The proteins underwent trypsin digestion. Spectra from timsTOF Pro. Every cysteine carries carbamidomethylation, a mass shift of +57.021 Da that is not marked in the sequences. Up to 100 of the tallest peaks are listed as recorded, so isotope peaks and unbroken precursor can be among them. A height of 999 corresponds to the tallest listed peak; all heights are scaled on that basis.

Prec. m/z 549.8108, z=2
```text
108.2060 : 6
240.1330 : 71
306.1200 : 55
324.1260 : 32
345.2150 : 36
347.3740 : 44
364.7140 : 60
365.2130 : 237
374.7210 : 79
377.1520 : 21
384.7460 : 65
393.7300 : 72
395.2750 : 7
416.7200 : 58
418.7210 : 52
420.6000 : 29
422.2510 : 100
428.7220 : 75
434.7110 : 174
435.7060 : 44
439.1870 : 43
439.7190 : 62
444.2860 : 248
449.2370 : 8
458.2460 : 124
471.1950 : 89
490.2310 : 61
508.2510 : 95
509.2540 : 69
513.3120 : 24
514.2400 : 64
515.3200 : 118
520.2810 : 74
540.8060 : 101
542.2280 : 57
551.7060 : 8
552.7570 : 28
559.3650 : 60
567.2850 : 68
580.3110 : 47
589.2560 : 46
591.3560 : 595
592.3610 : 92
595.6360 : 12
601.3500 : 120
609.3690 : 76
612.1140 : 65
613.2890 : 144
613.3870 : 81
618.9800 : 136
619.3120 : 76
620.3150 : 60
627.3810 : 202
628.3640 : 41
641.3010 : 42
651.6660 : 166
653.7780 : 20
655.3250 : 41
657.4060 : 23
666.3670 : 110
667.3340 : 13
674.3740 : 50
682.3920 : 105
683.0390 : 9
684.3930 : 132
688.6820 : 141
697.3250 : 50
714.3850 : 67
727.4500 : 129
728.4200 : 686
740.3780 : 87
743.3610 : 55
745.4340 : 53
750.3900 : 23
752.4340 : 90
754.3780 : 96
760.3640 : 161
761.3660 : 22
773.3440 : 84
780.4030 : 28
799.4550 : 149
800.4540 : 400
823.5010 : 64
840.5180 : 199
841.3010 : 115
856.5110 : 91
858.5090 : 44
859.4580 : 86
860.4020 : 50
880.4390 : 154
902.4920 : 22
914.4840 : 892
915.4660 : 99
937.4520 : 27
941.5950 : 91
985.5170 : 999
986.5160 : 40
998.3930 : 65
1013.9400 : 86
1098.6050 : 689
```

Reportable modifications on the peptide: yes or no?
None.

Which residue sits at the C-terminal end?
R, arginine.

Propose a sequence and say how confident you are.
IADAHFVGIR, 0.90

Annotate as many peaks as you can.
y(9): 985.5170
y(8): 914.4840
p: 1098.6050
y(6): 728.4200
y(5): 591.3560
y(4): 444.2860
y(7): 799.4550
p-H2O^2+: 540.8060
b(7): 754.3780
b(5): 508.2510
y(5) 13C: 592.3610
internal DAHF: 471.1950
b(5)-H2O: 490.2310
y(6)^2+: 364.7140
b(6): 655.3250
y(9) 13C: 986.5160
y(8)-NH3^2+: 449.2370

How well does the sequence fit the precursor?
The computed m/z is 549.8064; the error is therefore +8.1 ppm.

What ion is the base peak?
That's y(9) at m/z 985.5170, in other words the last 9 residues (ADAHFVGIR), charge 1+.

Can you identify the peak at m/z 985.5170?
m/z 985.5170 represents y(9), namely the last 9 residues (ADAHFVGIR), charge 1+.

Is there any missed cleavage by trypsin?
No missed sites.